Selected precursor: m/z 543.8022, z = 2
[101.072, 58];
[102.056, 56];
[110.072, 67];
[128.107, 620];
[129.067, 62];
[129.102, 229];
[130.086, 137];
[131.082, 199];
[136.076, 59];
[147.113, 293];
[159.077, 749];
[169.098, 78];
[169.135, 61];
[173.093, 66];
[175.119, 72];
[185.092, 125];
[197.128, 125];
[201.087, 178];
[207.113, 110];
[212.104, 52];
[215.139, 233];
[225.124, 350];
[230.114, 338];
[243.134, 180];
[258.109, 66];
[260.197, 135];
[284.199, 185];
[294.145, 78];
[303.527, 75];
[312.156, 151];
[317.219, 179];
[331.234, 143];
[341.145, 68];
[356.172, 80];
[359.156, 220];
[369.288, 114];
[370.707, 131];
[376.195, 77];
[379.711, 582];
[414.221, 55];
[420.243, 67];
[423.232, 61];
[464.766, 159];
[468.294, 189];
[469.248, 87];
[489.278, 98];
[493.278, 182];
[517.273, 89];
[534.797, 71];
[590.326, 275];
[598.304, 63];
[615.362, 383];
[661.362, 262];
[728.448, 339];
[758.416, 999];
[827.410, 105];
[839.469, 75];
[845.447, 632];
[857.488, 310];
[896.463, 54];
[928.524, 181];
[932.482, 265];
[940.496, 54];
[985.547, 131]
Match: AGTEIFHALK
ID confidence: 0.99
Next best: none
Modified residues: none
Chemical formula: C50H79N13O14
Theoretical neutral mass: 1085.5869 Da
Bonds covered: 8 of 9
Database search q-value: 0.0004
From protein: Enolase (eno, A0A3D9I6S3)
Neutral mass: 1085.590 Da
Order taken from the database: A1-G2
Labelled peaks: a2+ (101.072); imm. E (102.056); imm. H (110.072); b2+ (129.067); y1-H2O+ (129.102); y1-NH3+ (130.086); y1+ (147.113); b3-H2O+ (212.104); b3+ (230.114); y2+ (260.197); y3+ (331.234); b4-H2O+ (341.145); int(FHA) (356.172); b4+ (359.156); y7-H2O++ (420.243); y4+ (468.294); prec-H2O++ (534.797); y5+ (615.362); y6+ (728.448); b8+ (827.410); y7+ (857.488); b9+ (940.496)

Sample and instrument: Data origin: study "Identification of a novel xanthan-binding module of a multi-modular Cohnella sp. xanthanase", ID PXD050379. The sample under study is from Cohnella sp. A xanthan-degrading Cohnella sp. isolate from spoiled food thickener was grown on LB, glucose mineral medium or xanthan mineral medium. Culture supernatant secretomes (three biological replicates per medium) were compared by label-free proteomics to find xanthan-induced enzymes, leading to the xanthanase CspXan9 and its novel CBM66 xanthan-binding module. The sample: strain: 56 VKM B-36720; genome: JAZDQE000000000; material: culture supernatant (secretome); extract: in-gel tryptic digest. Digest: trypsin. These are HCD spectra acquired on Q Exactive HF.